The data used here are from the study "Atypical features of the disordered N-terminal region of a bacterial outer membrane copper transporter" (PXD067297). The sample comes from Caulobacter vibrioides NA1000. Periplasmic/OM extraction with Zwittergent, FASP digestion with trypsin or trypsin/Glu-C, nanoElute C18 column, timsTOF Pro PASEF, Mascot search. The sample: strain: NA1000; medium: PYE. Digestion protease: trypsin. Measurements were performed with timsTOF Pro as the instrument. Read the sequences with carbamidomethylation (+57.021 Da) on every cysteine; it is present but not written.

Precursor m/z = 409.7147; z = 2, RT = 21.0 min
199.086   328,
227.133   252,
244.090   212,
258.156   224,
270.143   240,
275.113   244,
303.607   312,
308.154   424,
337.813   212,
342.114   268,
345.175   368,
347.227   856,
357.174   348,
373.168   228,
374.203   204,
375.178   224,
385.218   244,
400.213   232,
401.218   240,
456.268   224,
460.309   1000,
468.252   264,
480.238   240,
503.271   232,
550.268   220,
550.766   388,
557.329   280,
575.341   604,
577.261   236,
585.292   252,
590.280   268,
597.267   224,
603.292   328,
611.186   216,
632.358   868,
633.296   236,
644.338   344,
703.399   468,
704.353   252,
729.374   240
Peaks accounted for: 347.227 y3 +LSK | 460.309 y4 +I | 575.341 y5 +D | 632.358 y6 +G | 703.399 y7 +A | 244.090 b3 +DAG | 585.292 b6 +DIL | 557.329 y5-H2O | 357.174 internal AGDI
First choice: DAGDILSK - 50%; or DAGDLLSK - 50%
The sequence fits with Ile and with Leu.